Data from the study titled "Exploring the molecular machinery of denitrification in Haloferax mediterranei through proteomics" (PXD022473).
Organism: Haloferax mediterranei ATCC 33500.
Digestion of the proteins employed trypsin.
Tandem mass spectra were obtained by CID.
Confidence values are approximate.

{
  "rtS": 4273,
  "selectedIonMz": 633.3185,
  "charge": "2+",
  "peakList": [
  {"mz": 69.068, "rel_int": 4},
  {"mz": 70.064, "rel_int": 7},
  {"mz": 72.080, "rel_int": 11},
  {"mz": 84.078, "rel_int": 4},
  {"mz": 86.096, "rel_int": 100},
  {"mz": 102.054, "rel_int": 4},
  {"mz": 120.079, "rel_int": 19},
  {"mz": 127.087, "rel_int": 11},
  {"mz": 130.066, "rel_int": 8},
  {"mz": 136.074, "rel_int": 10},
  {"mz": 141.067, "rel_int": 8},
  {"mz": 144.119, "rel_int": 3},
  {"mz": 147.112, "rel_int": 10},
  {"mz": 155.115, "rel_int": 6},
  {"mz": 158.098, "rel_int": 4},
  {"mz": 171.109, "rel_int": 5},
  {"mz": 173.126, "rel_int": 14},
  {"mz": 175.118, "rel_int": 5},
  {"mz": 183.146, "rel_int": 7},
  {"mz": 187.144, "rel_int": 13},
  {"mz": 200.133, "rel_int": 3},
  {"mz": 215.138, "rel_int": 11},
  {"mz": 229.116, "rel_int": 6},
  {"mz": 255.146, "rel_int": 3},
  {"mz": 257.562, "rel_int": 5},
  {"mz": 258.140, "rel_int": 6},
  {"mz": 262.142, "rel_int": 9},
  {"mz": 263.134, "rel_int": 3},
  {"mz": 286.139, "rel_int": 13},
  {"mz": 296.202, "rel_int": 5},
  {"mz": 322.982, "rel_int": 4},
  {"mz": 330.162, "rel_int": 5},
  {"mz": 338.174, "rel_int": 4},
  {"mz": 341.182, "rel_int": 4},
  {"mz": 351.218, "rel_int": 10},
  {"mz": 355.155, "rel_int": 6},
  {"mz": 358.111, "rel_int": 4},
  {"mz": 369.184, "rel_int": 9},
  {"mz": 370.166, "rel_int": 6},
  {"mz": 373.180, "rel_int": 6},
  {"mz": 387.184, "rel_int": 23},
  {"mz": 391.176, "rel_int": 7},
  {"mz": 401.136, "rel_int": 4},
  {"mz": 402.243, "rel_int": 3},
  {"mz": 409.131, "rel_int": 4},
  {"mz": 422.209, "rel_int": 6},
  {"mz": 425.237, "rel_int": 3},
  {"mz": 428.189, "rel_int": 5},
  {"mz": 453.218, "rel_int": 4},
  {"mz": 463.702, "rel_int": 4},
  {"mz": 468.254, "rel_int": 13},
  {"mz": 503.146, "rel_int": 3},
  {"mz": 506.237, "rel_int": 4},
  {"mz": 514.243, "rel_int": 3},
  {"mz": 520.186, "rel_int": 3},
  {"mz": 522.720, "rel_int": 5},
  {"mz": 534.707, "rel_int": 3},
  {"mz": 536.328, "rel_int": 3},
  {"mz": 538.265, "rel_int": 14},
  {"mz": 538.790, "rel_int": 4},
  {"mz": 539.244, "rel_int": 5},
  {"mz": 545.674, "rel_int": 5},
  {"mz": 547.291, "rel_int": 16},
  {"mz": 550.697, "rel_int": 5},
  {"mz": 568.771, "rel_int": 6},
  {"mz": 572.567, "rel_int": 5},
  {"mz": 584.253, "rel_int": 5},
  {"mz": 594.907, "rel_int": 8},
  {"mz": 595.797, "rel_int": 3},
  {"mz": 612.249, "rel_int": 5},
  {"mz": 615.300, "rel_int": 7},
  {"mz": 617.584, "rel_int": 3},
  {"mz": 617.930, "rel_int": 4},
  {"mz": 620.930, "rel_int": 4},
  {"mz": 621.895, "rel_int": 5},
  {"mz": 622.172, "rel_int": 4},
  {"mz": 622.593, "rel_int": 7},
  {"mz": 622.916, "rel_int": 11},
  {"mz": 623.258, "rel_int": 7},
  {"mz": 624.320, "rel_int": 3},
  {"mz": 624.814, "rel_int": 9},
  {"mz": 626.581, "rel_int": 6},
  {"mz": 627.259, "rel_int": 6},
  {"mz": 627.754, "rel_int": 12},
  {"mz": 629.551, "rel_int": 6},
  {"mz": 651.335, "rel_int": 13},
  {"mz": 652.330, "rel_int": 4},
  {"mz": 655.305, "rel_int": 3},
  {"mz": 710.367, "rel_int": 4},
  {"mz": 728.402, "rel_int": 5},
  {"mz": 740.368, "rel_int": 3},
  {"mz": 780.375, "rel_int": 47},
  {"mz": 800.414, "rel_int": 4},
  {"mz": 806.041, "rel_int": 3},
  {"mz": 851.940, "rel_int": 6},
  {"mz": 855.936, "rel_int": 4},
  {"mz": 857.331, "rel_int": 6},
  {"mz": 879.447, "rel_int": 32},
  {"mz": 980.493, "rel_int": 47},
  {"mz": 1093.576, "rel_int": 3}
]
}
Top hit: GDITVELFEDK, secure
Mods: none | Formula: C56H88N12O21 | Calculated mass: 1264.6187 Da | Backbone bonds with an ion: 8 of 10 | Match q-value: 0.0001 | Species: Haloferax mediterranei | Neutral mass: 1264.622 Da | Order not fixed by the main ion series: G1-D2, L7-F8
Fragment ions:
mz,ion
72.080,imm(V)
86.096,imm(L/I)
102.054,imm(E)
120.079,imm(F)
147.112,y1
187.144,internal IT-CO
215.138,internal IT
229.116,internal DI
258.140,a3
262.142,y2
286.139,b3
330.162,internal DIT
387.184,b4
391.176,y3
547.291,y9²⁺
595.797,y10-H2O²⁺
615.300,b6
651.335,y5
710.367,b7-H2O
780.375,y6
879.447,y7
980.493,y8
1093.576,y9